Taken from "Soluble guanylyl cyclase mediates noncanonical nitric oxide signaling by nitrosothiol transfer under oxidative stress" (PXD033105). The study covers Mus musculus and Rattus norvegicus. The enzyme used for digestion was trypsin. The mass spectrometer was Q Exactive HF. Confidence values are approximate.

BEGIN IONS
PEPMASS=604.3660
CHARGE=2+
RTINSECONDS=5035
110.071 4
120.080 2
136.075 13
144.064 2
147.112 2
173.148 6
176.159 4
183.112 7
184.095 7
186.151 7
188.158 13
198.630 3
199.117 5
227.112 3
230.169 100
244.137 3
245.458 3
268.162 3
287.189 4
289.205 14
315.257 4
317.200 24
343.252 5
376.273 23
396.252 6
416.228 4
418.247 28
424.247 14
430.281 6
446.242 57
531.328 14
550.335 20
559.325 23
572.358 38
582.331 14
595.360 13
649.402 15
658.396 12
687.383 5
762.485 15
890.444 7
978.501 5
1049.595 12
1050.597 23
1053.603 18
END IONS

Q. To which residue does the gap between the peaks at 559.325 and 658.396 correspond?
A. The peaks are 99.071 apart, matching valine (V) with residue mass 99.068.

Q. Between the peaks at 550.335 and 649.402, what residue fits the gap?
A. gap=99.067; residue=valine (V); residue mass=99.068

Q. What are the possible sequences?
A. (tmt)-SEIVSSK(tmt) (95%)

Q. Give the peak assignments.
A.
230.169: whole tag
289.205: a1
317.200: b1
376.273: y1
418.247: a2
446.242: b2
531.328: a3
550.335: y3
559.325: b3
595.360: precursor-H2O²⁺
649.402: y4
658.396: b4
762.485: y5

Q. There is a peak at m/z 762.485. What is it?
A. For m/z 762.485, the assignment is y5: the last 5 residues (IVSSK), charge 1+.